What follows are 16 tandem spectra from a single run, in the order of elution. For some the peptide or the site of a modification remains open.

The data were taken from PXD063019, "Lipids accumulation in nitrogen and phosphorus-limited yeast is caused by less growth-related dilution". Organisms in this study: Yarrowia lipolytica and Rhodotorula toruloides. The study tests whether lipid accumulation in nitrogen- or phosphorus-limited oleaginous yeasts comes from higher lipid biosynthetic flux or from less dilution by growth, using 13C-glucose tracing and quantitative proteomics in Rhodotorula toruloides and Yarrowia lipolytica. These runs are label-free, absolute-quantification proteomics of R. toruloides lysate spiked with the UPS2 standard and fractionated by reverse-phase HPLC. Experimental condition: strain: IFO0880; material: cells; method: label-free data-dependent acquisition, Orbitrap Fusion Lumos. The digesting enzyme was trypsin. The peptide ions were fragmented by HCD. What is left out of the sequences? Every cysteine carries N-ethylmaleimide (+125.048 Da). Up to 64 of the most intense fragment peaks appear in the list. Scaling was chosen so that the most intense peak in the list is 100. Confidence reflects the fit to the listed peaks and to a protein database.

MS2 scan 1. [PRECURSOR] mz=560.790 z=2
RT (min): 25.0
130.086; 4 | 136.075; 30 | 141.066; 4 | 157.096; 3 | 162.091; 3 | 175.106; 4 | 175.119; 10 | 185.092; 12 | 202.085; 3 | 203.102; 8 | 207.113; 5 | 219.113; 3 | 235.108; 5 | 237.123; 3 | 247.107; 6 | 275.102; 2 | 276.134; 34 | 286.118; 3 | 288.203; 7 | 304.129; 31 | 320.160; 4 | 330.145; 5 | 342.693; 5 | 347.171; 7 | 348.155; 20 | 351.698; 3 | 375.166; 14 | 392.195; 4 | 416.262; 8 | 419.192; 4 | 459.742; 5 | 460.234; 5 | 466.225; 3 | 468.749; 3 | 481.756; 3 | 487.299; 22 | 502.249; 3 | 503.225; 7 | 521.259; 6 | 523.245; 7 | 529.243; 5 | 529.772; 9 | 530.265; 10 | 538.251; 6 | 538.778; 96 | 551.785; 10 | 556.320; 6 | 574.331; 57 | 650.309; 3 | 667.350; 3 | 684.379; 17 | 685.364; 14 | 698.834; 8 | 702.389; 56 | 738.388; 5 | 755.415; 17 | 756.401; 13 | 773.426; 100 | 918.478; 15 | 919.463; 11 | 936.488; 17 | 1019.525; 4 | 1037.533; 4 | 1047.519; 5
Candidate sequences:
#1 TT[-18.0106]YAQSAQIR [45%]
#2 T[-18.0106]TYAQSAQIR [40%]
Peak assignments under the best match:
773.426 → y7
574.331 → y5
702.389 → y6
136.075 → Imm-Y
487.299 → y4
348.155 → b3
936.488 → y8
755.415 → y7-H2O
684.379 → y6-H2O
918.478 → y8-H2O
685.364 → y6-NH3
756.401 → y7-NH3
185.092 → b2
919.463 → y8-NH3
551.785 → precursor-H2O^2
175.119 → y1
416.262 → y3
288.203 → y2
556.320 → y5-H2O
247.107 → int(T[-18.0106]Y)
459.742 → y8-H2O^2
235.108 → int(YA)
529.243 → b5-H2O
342.693 → y6-H2O^2
460.234 → y8-NH3^2
207.113 → int(YA-CO)
330.145 → b3-H2O
1019.525 → y9
320.160 → a3
419.192 → b4
157.096 → a2
468.749 → y8^2
351.698 → y6^2
219.113 → int(T[-18.0106]Y-CO)

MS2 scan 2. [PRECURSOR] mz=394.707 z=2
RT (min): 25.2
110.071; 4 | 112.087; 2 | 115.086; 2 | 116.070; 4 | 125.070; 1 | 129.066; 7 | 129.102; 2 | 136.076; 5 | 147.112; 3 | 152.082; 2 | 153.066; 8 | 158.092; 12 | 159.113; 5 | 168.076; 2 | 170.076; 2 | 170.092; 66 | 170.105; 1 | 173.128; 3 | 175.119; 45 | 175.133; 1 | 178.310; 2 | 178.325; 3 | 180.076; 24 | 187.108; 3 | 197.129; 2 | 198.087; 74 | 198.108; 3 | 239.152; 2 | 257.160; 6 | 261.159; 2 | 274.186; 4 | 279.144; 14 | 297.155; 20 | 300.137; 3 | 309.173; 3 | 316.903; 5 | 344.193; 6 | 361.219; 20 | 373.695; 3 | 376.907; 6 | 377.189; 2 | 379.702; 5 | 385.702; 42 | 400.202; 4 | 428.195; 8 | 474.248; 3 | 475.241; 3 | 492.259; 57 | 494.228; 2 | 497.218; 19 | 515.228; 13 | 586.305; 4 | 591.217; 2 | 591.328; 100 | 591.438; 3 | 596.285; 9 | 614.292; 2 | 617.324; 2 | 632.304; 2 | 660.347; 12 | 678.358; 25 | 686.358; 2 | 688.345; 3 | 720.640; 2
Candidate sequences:
#1 QS[-18.0106]VMSVR [80%]
Peak assignments:
591.328 → y5
198.087 → b2
170.092 → a2
492.259 → y4
175.119 → y1
385.702 → precursor-H2O^2
180.076 → b2-H2O
297.155 → b3
361.219 → y3
497.218 → b5-H2O
279.144 → b3-H2O
515.228 → b5
158.092 → y1-NH3
660.347 → y6
596.285 → b6-H2O
428.195 → b4
344.193 → y3-NH3
257.160 → y2-NH3
159.113 → int(SV-CO)
586.305 → a6
400.202 → a4
274.186 → y2
300.137 → int(S[-18.0106]VM)
187.108 → int(SV)
474.248 → y4-H2O
112.087 → Imm-R-NH3
614.292 → b6

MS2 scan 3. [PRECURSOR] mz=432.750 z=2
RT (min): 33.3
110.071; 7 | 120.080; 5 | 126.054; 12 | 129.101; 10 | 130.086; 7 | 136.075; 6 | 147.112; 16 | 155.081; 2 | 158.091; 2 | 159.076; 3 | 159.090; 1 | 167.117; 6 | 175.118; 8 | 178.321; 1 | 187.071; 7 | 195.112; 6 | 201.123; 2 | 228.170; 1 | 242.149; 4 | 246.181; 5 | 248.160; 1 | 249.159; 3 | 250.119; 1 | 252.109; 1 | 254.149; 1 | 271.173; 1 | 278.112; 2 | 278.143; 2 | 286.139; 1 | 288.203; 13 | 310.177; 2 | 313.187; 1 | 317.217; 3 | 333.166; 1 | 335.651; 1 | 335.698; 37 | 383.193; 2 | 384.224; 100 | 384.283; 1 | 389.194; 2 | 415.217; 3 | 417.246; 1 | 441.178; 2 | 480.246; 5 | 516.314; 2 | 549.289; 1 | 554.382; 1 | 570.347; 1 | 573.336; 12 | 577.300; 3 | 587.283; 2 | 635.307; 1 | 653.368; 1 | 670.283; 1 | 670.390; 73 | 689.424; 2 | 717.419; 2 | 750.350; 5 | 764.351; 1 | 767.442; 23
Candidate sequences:
#1 PPPGVEIR [99%]
Peak assignments:
384.224 → y7^2
670.390 → y6
335.698 → y6^2
767.442 → y7
288.203 → y2
573.336 → y5
175.118 → y1
167.117 → a2
195.112 → b2
480.246 → int(PPGVE)
577.300 → b6
383.193 → int(PGVE)
155.081 → int(PG)
158.091 → y1-NH3
516.314 → y4
286.139 → int(GVE)
254.149 → int(PGV)
417.246 → y3
653.368 → y6-NH3
271.173 → y2-NH3

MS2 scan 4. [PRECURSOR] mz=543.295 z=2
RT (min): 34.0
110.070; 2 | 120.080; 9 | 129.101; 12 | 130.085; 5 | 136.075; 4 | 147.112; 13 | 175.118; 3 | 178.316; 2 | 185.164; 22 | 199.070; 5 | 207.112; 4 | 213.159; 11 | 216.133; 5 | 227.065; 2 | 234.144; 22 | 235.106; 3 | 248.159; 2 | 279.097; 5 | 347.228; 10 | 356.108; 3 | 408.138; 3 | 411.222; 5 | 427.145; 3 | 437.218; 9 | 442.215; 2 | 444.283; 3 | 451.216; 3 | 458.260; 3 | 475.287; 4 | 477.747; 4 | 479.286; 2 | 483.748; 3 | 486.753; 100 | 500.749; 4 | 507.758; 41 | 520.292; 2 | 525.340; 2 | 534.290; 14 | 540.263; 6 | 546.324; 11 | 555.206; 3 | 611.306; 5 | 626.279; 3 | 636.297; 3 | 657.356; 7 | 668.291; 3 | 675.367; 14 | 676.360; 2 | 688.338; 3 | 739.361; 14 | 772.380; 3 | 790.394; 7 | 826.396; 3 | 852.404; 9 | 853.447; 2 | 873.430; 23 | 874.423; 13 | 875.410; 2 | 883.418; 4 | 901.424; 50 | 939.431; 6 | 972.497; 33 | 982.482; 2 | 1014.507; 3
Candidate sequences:
#1 LVT[-18.0106]DEAQLSK [85%]
Peak assignments:
486.753 → y9^2
972.497 → y9
873.430 → y8
234.144 → y2
185.164 → a2
739.361 → b7
534.290 → precursor-H2O^2
675.367 → y6
147.112 → y1
129.101 → y1-H2O
546.324 → y5
213.159 → b2
347.228 → y3
437.218 → y8^2
657.356 → y6-H2O
790.394 → y7
540.263 → b5
130.085 → y1-NH3
216.133 → y2-H2O
411.222 → b4
199.070 → int(T[-18.0106]D)
611.306 → b6
477.747 → y9-H2O^2
475.287 → y4
458.260 → y4-NH3
772.380 → y7-H2O

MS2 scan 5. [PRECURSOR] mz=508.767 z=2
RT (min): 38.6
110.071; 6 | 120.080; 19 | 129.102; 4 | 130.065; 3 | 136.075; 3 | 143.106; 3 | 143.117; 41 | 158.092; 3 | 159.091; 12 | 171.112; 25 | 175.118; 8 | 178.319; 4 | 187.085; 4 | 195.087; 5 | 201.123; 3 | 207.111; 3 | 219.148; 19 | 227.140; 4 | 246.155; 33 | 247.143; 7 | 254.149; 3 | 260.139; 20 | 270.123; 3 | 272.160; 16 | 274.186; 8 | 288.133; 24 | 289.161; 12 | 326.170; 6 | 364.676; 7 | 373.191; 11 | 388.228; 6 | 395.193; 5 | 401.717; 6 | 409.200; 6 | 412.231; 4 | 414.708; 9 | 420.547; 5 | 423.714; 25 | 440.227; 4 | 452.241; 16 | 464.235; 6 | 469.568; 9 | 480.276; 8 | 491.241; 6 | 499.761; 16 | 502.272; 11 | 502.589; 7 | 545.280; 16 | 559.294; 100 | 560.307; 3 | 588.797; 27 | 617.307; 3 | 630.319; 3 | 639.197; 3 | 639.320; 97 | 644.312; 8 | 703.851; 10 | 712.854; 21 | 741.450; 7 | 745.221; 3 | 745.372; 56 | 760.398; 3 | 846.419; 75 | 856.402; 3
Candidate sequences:
#1 AVTWGNVGGR [99%]
Peak assignments:
559.294 → y6
846.419 → y8
745.372 → y7
143.117 → a2
171.112 → b2
423.714 → y8^2
288.133 → int(TW)
260.139 → int(TW-CO)
272.160 → b3
499.761 → precursor-H2O^2
159.091 → Imm-W
289.161 → y3
502.272 → y5
373.191 → y7^2
414.708 → y8-H2O^2
175.118 → y1
364.676 → y7-NH3^2
388.228 → y4
440.227 → b4-H2O
254.149 → b3-H2O
201.123 → int(VT)
270.123 → int(TW-H2O)
158.092 → y1-NH3

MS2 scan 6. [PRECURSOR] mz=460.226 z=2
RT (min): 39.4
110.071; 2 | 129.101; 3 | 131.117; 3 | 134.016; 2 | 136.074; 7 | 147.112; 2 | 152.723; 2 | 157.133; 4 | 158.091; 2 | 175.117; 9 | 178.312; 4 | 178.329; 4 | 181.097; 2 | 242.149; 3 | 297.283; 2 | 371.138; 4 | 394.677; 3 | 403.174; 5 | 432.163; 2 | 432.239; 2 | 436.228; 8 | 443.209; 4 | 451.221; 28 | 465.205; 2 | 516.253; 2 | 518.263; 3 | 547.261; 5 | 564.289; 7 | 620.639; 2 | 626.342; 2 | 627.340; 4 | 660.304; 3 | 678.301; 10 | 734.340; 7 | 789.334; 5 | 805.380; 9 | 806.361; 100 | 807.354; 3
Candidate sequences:
#1 LQMQ[-17.0265]FNR [50%]
#2 LQ[-17.0265]MQFNR [10%]
Peak assignments under the best match:
806.361 → y6
451.221 → precursor-H2O^2
678.301 → y5
175.117 → y1
436.228 → y3
789.334 → y6-NH3
547.261 → y4
371.138 → int(QMQ[-17.0265])
242.149 → b2
158.091 → y1-NH3

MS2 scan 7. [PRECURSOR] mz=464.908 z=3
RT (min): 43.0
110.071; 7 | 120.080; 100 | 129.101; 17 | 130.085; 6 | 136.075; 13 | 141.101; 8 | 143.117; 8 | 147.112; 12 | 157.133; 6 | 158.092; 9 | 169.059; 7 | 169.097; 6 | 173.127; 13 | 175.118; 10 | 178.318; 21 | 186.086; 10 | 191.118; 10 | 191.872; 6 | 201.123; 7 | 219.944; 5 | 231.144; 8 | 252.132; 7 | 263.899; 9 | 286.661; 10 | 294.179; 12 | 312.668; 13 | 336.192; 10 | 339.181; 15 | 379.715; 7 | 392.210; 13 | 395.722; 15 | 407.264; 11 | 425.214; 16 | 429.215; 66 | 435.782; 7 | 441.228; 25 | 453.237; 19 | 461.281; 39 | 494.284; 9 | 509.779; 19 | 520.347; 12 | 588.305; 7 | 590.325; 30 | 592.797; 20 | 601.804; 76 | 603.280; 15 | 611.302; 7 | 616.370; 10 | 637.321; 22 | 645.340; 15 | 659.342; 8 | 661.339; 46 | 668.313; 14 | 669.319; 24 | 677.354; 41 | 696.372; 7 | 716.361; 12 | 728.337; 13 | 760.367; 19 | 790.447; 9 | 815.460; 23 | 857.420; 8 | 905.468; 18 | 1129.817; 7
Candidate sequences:
#1 AFSS[-18.0106]LDLSEGTRK [45%]
#2 AFS[-18.0106]SLDLSEGTRK [45%]
Peak assignments under the best match:
120.080 → Imm-F
661.339 → y12^2
677.354 → y6
461.281 → y4
590.325 → y5
441.228 → y12^3
509.779 → y9^2
453.237 → y8^2
905.468 → y8
129.101 → y1-H2O
603.280 → b6
395.722 → y7^2
339.181 → y6^2
173.127 → int(LS-CO)
147.112 → y1
716.361 → b7
191.118 → a2
286.661 → y5-H2O^2
790.447 → y7
659.342 → y6-H2O
231.144 → y4^2
201.123 → int(LS)
130.085 → y1-NH3

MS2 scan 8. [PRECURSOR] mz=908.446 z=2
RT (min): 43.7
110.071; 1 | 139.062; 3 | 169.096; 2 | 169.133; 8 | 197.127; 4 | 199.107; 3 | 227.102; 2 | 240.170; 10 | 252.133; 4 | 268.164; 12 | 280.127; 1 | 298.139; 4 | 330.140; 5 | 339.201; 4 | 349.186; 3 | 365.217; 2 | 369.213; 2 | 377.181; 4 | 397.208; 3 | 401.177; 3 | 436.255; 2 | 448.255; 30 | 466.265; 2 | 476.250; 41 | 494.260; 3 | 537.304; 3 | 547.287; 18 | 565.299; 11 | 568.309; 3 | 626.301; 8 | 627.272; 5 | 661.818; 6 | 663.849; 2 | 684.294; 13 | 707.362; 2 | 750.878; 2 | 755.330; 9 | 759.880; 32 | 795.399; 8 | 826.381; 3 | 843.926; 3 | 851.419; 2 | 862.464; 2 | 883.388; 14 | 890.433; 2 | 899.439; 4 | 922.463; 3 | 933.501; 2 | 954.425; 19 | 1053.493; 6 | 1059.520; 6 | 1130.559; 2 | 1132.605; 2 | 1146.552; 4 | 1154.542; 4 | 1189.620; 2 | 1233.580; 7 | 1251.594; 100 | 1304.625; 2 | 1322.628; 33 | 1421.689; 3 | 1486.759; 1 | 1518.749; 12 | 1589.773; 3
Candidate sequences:
#1 EPAPVAPTVAGAAGPEAHSS [99%]
Peak assignments:
1251.594 → y14
476.250 → b5-H2O
1322.628 → y15
759.880 → y17^2
954.425 → y11
547.287 → b6-H2O
883.388 → y10
684.294 → y7
268.164 → int(APV)
1518.749 → y17
565.299 → b6
755.330 → y8
626.301 → y14^2
169.133 → int(PV-CO)
795.399 → y18^2
1233.580 → y14-H2O
1053.493 → y12
661.818 → y15^2
330.140 → y3
627.272 → y6
377.181 → b4-H2O
1154.542 → y13
339.201 → int(APVA)
899.439 → precursor-H2O^2
197.127 → int(PV)
298.139 → b3
199.107 → a2
494.260 → b5
843.926 → y19^2
1421.689 → y16
401.177 → y4
537.304 → a6
750.878 → y17-H2O^2
227.102 → b2
1304.625 → y15-H2O
862.464 → b9
436.255 → int(PAPVA)
933.501 → b10
466.265 → a5
169.096 → int(PA)
1189.620 → b14
1132.605 → b13
365.217 → int(PAPV)
369.213 → int(VAPT)
110.071 → Imm-H
1486.759 → b17
280.127 → b3-H2O

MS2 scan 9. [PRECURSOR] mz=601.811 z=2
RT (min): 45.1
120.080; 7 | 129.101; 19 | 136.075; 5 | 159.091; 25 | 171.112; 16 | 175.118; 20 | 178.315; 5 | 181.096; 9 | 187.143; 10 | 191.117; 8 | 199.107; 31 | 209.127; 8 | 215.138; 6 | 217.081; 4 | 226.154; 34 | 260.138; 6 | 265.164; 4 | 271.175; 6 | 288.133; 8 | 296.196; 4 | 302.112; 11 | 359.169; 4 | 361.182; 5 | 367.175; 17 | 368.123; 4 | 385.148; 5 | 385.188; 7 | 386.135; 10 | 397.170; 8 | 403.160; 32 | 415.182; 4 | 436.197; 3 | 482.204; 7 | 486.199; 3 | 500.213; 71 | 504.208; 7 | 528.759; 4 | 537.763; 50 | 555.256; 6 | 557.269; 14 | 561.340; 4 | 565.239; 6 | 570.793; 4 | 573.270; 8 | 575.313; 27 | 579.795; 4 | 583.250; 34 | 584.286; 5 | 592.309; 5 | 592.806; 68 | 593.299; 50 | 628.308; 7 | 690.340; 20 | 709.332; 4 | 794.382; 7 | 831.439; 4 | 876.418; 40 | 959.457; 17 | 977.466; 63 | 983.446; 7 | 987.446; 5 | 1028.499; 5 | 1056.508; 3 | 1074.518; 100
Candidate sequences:
#1 KPTWDTLGER [99%]
Peak assignments:
1074.518 → y9
500.213 → int(PTWD)
592.806 → precursor-H2O^2
977.466 → y8
537.763 → y9^2
593.299 → precursor-NH3^2
876.418 → y7
226.154 → b2
403.160 → int(TWD)
199.107 → int(PT)
575.313 → y5
159.091 → Imm-W
175.118 → y1
690.340 → y6
959.457 → y8-H2O
367.175 → int(PTW-H2O)
171.112 → int(LG)
302.112 → int(WD)
187.143 → int(TL-CO)
181.096 → int(PT-H2O)
288.133 → int(TW)
209.127 → b2-NH3
628.308 → b5
385.188 → int(PTW)
504.208 → int(TWDT)
260.138 → int(TW-CO)
215.138 → int(TL)
385.148 → int(TWD-H2O)
1028.499 → b9
361.182 → y3
528.759 → y9-H2O^2
217.081 → int(DT)
1056.508 → y9-H2O

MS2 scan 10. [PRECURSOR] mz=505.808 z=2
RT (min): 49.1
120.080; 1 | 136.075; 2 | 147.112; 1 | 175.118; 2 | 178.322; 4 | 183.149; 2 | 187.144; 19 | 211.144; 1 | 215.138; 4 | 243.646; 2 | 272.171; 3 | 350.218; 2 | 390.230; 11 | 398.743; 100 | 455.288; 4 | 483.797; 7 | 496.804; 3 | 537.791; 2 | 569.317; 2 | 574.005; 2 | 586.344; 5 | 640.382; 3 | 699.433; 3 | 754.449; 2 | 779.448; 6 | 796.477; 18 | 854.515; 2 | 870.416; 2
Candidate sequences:
#1 TLPLSARPR [99%]
Peak assignments:
398.743 → y7^2
187.144 → a2
796.477 → y7
390.230 → y7-NH3^2
779.448 → y7-NH3
586.344 → y5
215.138 → b2
455.288 → y8^2
272.171 → y2
496.804 → precursor-H2O^2
699.433 → y6
569.317 → y5-NH3
175.118 → y1
183.149 → int(LP-CO)
350.218 → y6^2
211.144 → int(LP)

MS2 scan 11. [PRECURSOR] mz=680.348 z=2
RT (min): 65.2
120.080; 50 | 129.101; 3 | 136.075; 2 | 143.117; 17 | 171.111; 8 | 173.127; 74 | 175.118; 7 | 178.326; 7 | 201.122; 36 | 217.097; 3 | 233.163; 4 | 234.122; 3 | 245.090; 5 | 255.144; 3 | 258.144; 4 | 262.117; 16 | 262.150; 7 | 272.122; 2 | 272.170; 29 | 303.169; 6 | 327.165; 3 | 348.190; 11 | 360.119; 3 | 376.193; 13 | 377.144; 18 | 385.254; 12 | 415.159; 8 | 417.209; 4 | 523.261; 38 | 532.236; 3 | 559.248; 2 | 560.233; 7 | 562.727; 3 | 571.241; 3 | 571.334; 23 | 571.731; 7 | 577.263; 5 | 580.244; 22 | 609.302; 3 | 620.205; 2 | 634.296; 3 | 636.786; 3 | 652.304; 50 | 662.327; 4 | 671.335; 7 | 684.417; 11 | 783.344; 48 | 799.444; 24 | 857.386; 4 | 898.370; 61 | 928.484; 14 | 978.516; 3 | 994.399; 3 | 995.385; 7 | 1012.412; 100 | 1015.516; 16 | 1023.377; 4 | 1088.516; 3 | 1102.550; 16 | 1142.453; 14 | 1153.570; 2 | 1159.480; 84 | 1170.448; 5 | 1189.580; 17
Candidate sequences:
#1 GLSSSEN[+0.9840]IWLPR [99%]
Peak assignments:
272.170 → y2
799.444 → y6
571.334 → y4
143.117 → a2
1189.580 → y10
1015.516 → y8
1102.550 → y9
928.484 → y7
385.254 → y3
684.417 → y5
171.111 → b2
671.335 → precursor-H2O^2
175.118 → y1
258.144 → b3
327.165 → b4-H2O
1088.516 → b10
255.144 → y2-NH3

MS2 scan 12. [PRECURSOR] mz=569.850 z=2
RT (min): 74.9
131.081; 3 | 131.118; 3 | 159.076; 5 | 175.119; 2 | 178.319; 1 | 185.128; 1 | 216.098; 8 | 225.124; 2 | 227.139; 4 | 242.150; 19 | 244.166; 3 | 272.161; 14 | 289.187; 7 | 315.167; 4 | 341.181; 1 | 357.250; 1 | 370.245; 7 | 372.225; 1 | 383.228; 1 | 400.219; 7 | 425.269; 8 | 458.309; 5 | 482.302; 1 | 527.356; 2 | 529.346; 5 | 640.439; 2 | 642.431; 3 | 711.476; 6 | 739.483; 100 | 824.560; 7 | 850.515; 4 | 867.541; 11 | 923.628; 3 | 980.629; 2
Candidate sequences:
#1 SALQPLAGLIR [99%]
Peak assignments:
739.483 → y7
242.150 → int(LQ)
272.161 → b3
867.541 → y8
370.245 → y7^2
400.219 → b4
159.076 → b2
529.346 → y5
458.309 → y4
850.515 → y8-NH3
244.166 → a3
131.081 → a2
642.431 → y6
980.629 → y9
175.119 → y1
372.225 → a4
482.302 → y9-NH3^2
185.128 → int(AL)

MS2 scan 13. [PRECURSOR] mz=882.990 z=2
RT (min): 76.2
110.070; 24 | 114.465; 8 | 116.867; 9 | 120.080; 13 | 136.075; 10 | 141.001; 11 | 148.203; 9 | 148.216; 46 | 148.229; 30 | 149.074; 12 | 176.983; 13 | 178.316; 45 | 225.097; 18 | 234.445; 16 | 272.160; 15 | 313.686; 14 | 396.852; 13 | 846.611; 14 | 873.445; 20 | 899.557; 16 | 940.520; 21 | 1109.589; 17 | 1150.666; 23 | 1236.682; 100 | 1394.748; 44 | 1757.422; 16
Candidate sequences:
#1 SALVSAPAQLGGPAWLAR [60%]
Peak assignments:
1236.682 → y12
1394.748 → y14
940.520 → y9
272.160 → b3

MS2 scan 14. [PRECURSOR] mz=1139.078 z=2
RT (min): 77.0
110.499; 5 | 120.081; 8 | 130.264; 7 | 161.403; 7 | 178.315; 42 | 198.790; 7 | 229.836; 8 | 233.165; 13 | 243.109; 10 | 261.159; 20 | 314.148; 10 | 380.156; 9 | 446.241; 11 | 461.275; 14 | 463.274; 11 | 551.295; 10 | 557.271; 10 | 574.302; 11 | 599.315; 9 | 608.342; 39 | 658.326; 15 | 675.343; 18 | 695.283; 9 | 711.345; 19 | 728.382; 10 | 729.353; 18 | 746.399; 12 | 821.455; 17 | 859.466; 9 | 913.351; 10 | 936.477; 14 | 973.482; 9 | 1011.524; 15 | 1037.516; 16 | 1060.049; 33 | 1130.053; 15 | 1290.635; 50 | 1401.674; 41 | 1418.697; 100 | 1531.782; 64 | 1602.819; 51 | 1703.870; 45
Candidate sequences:
#1 FLANQTAIQN[-17.0265]GVTDNVFNSIK [70%]
Peak assignments:
1418.697 → y13
1531.782 → y14
1602.819 → y15
1290.635 → y12
1703.870 → y16
1401.674 → y13-NH3
608.342 → y5
261.159 → b2
729.353 → b7-NH3
675.343 → b6
821.455 → y7
1037.516 → y9
658.326 → b6-NH3
461.275 → y4
936.477 → y8
233.165 → a2
446.241 → b4
574.302 → b5
557.271 → b5-NH3
243.109 → int(NQ)
728.382 → b7-H2O
314.148 → int(ANQ)
973.482 → y18^2
859.466 → b8
120.081 → Imm-F

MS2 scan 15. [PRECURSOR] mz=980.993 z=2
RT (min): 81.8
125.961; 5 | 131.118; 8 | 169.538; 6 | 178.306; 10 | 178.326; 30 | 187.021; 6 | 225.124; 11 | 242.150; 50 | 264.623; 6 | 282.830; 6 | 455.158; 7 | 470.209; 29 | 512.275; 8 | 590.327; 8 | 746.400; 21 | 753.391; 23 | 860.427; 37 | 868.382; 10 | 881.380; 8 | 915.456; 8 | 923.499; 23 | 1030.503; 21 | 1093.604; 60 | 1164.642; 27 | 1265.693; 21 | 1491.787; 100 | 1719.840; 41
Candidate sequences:
#1 IQCPETALGGIYSTLNR [99%]
Peak assignments:
1491.787 → y14
1093.604 → y10
242.150 → b2
1719.840 → y15
860.427 → y15^2
470.209 → b3
1164.642 → y11
923.499 → y8
753.391 → y6
1265.693 → y12
746.400 → y14^2
225.124 → b2-NH3
868.382 → b7
915.456 → y16-H2O^2
590.327 → y5
512.275 → int(PETAL)

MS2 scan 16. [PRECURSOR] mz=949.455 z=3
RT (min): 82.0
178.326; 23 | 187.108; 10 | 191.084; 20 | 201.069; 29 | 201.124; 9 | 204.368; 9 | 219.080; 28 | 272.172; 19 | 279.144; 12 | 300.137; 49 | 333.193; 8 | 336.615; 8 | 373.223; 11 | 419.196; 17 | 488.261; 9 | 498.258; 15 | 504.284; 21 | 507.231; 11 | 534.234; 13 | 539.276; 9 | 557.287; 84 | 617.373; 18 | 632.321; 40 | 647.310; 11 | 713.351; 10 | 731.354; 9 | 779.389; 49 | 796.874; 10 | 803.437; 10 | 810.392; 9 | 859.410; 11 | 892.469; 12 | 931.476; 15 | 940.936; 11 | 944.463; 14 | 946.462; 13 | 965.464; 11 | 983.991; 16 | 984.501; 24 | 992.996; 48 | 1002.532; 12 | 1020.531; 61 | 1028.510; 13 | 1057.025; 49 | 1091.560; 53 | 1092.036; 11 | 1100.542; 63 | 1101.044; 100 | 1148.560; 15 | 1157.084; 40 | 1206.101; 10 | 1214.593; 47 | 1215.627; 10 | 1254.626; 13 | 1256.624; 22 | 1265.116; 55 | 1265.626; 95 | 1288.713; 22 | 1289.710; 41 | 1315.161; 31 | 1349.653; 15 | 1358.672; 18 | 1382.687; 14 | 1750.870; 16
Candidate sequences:
#1 MSVTDLSGAPHGPVDQYAAGLFGW[+15.9949]TPR [75%]
Peak assignments:
1101.044 → y21^2 isotope
1265.626 → y24^2 isotope
557.287 → y4-H2O
1100.542 → y21^2
1020.531 → y9
1265.116 → y24^2
1091.560 → y10
300.137 → b3-H2O
779.389 → y6
1057.025 → y20^2
992.996 → y18^2
1214.593 → y23^2
632.321 → y5
1157.084 → y22^2
201.069 → b2-H2O
219.080 → b2
984.501 → y18-H2O^2 isotope
191.084 → a2
272.172 → y2
419.196 → b4
983.991 → y18-H2O^2
1750.870 → y16
931.476 → y8-H2O
1148.560 → y22-NH3^2
1349.653 → b14
1382.687 → y12
944.463 → y17^2
1028.510 → y19^2
1254.626 → y11
892.469 → y7
279.144 → y4-H2O^2
1002.532 → y9-H2O
1092.036 → y21-NH3^2
647.310 → b6
373.223 → y3
940.936 → b19-NH3^2
796.874 → b16^2
187.108 → int(SV)
201.124 → int(VT)
488.261 → int(PHGPV)